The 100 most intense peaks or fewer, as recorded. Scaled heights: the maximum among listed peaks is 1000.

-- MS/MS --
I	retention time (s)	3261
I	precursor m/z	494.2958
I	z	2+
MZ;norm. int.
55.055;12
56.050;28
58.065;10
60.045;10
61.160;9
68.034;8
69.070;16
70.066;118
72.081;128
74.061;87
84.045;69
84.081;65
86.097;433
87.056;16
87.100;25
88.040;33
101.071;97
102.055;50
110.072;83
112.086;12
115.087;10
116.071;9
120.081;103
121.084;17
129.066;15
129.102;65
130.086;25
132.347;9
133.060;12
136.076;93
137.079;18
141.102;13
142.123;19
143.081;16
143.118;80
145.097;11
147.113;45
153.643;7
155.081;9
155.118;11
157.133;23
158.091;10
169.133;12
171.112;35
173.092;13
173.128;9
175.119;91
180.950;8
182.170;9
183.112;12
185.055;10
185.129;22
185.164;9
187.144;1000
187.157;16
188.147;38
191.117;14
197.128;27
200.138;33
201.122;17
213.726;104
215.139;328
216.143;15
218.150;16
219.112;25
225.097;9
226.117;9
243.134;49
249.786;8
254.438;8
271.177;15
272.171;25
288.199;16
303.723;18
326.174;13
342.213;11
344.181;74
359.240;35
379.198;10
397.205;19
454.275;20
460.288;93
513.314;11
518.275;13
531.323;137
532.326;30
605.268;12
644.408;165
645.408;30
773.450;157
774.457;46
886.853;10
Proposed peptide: TLELATALR
Confidence in the match: 0.99
PTMs: none | Calculated mass: 986.5760 Da | Bonds covered: 7 of 8 | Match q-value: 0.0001 | Species: Fructobacillus tropaeoli | Measured neutral mass: 986.577 Da | Order not fixed by the main ion series: T1-L2
Matched peaks:
187.14  a2
86.10  imm. L/I
215.14  b2
644.41  y6
773.45  y7
531.32  y5
460.29  y4
175.12  y1
74.06  a1
344.18  b3
84.05  imm. E-H2O
102.06  imm. E
243.13  internal LE
774.46  y7 isotope
188.15  a2 isotope
359.24  y3
532.33  y5 isotope
645.41  y6 isotope
197.13  b2-H2O
87.10  imm. L/I isotope
157.13  internal LA-CO
185.13  internal LA
288.20  y2
271.18  y2-NH3
216.14  b2 isotope
326.17  b3-H2O
173.09  internal AT
112.09  imm. R-NH3
513.31  y5-H2O
145.10  internal AT-CO
342.21  y3-NH3
158.09  y1-NH3
155.08  internal AT-H2O

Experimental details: The sample is from Fructobacillus tropaeoli. The sample: strain: CRL 2034; material: cell-free extract; medium: MRSf; time: 24 h growth; extract: size-exclusion chromatography selenium peak fraction, trypsin digest. The protein sample was treated with trypsin for digestion. Instrument: Q Exactive HF (fragmentation by HCD).